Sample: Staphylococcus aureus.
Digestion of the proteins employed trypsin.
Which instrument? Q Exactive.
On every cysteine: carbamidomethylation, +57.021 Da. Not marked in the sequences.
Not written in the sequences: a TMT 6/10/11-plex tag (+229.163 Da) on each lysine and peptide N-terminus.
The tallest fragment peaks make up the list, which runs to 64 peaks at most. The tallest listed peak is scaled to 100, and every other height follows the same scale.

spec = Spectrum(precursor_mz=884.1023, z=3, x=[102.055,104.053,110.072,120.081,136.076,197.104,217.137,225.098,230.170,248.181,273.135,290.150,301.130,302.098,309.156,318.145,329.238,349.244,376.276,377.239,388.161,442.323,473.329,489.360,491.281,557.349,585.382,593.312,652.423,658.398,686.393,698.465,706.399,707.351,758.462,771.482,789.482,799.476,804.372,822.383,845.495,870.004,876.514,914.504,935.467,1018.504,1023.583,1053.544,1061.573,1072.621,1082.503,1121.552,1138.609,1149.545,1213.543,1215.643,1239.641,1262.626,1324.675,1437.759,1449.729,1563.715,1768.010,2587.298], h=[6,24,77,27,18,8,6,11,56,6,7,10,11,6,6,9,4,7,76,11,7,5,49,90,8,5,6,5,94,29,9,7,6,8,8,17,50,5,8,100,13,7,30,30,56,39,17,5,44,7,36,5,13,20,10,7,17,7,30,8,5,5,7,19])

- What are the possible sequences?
  FNESDLM(+15.99)MIGEDFSHYLK (high)

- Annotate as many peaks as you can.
  immonium E 102.055
immonium M 104.053
immonium H 110.072
immonium F 120.081
immonium Y 136.076
internal-SH-CO 197.104
internal-SH 225.098
tag ion 230.170
internal-HY-CO 273.135
internal-HY 301.130
internal-GED 302.098
a1+ 349.244
y1+ 376.276
b1+ 377.239
internal-SHY 388.161
y2+ 489.360
b2+ 491.281
y3+ 652.423
b4+ 707.351
y4+ 789.482
b5-H2O+ 804.372
b5+ 822.383
y5+ 876.514
b6+ 935.467
b7-CH4SO+ 1018.504
y6+ 1023.583
b7+ 1082.503
y7+ 1138.609
b8-CH4SO+ 1149.545
b8+ 1213.543
b9-CH4SO+ 1262.626
y9+ 1324.675
y10+ 1437.759
b12-CH4SO+ 1563.715

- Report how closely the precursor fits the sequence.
  The theoretical m/z is 884.1026, which gives an error of -0.4 ppm.

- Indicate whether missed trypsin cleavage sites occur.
  There are none.

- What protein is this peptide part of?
  N-acetyl-L,L-diaminopimelate deacetylase (TMSFP482_04930, A0A5S9I376), residues 320 to 337 (not unique: other genes encoding it, 11).

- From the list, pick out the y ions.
  y1, y2, y3, y4, y5, y6, y7, y9 and y10.